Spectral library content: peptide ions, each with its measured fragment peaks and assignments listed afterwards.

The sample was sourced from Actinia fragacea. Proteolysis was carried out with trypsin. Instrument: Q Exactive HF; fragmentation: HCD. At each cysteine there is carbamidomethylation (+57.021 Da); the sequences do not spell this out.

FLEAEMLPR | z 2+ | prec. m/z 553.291
- 102.056 | 50 = immonium E
- 104.053 | 28 = immonium M
- 110.072 | 34
- 120.081 | 999 = immonium F
- 129.103 | 61
- 133.043 | 135
- 133.061 | 28
- 136.076 | 147
- 141.066 | 21
- 147.113 | 42
- 155.082 | 23
- 157.134 | 33
- 158.093 | 23 = y1-NH3
- 173.093 | 28 = internal-EA-CO
- 175.119 | 150 = y1
- 183.113 | 62
- 185.129 | 25
- 185.165 | 38
- 199.181 | 30
- 201.087 | 37 = internal-EA
- 201.124 | 105
- 204.081 | 43
- 210.156 | 33
- 213.160 | 27
- 214.119 | 23
- 215.139 | 54 = internal-LE-CO
- 227.176 | 21
- 229.119 | 75
- 232.076 | 43
- 233.165 | 859 = a2
- 243.134 | 71 = internal-LE
- 255.146 | 149 = y2-NH3
- 256.093 | 28
- 261.160 | 256 = b2
- 272.172 | 201 = y2
- 276.066 | 26
- 298.140 | 43
- 306.160 | 31
- 312.120 | 23 = internal-EAE-H2O
- 327.204 | 27
- 330.130 | 48 = internal-EAE
- 332.128 | 27 = internal-AEM
- 341.218 | 28
- 347.103 | 26
- 367.162 | 22
- 368.230 | 22 = y3-NH3
- 369.177 | 22
- 385.256 | 84 = y3
- 389.150 | 42
- 390.204 | 38 = b3
- 419.244 | 122
- 460.187 | 25
- 516.297 | 224 = y4
- 534.271 | 125
- 627.329 | 23 = y5-H2O
- 645.339 | 193 = y5
- 647.355 | 209
- 716.376 | 434 = y6
- 718.391 | 193
- 827.408 | 120 = y7-H2O
- 845.419 | 818 = y7
- 878.423 | 210
- 958.501 | 103 = y8
- 993.449 | 169
Certainty: 99%

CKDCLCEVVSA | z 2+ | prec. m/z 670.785
- 102.055 | 144 = immonium E
- 110.071 | 118
- 120.080 | 99
- 129.102 | 266
- 130.086 | 61
- 131.081 | 59
- 133.043 | 301 = a1
- 136.075 | 114
- 147.112 | 128
- 158.092 | 68
- 159.076 | 66 = y2-H2O
- 159.112 | 104 = internal-VS-CO
- 177.086 | 999 = y2
- 183.112 | 111
- 185.164 | 61
- 186.087 | 76
- 187.107 | 292 = internal-VS
- 199.071 | 53
- 199.143 | 76 = internal-VV
- 201.122 | 83 = internal-EV-CO
- 210.229 | 149
- 229.118 | 104 = internal-EV
- 247.107 | 78
- 258.143 | 61 = y3-H2O
- 262.085 | 66 = internal-CE-CO
- 262.139 | 59
- 275.101 | 77
- 276.154 | 146 = y3
- 285.155 | 56
- 289.132 | 93 = b2
- 290.079 | 216 = internal-CE
- 300.154 | 57
- 389.147 | 217 = internal-DCL
- 405.159 | 119
- 419.154 | 149 = b6^2
- 422.153 | 85
- 424.173 | 73
- 438.171 | 129
- 469.678 | 194
- 483.676 | 489 = b7^2
- 519.212 | 172
- 533.209 | 92 = b8^2
- 564.189 | 61 = b4
- 631.337 | 58
- 632.338 | 70
- 649.278 | 53 = a5
- 677.270 | 242 = b5
- 678.217 | 53
- 732.366 | 52
- 776.335 | 65
- 777.283 | 65
- 805.356 | 52
- 837.304 | 183 = b6
- 842.395 | 97
- 905.378 | 57
- 949.325 | 59 = b7-NH3
- 956.447 | 58
- 966.345 | 685 = b7
- 1037.420 | 115 = a8
- 1047.400 | 73 = b8-H2O
- 1048.394 | 80 = b8-NH3
- 1065.412 | 553 = b8
- 1136.606 | 102
- 1164.484 | 133 = b9
Certainty: 99%

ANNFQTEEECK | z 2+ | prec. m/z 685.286
- 110.072 | 101
- 120.081 | 146 = immonium F
- 122.383 | 89
- 129.102 | 290 = y1-H2O
- 130.086 | 129 = y1-NH3
- 136.075 | 151
- 138.767 | 93
- 140.149 | 98
- 141.065 | 113
- 147.113 | 260 = y1
- 169.060 | 207 = b2-NH3
- 186.087 | 762 = b2
- 199.107 | 102
- 209.946 | 418
- 209.958 | 179
- 229.093 | 103 = internal-NN
- 234.124 | 235 = internal-NF-CO
- 255.334 | 97
- 262.118 | 107 = internal-NF
- 283.103 | 211 = b3-NH3
- 300.130 | 609 = b3
- 303.780 | 204
- 307.143 | 637 = y2
- 342.111 | 147
- 344.145 | 133
- 385.149 | 201
- 402.175 | 132
- 418.174 | 238 = y3-H2O
- 419.205 | 136 = a4
- 426.161 | 227
- 436.030 | 108
- 436.186 | 196 = y3
- 447.199 | 136 = b4
- 541.200 | 170
- 565.226 | 388 = y4
- 584.238 | 135 = y9-NH3^2
- 632.329 | 135
- 694.268 | 347 = y5
- 720.131 | 106
- 781.308 | 103
- 795.317 | 999 = y6
- 888.337 | 211
- 905.362 | 223 = y7-H2O
- 906.346 | 403 = y7-NH3
- 923.371 | 579 = y7
- 1068.578 | 107
- 1070.440 | 401 = y8
- 1184.482 | 312 = y9
- 1201.819 | 98
- 1251.329 | 110
- 1309.481 | 138
- 1326.823 | 135
Certainty: 99%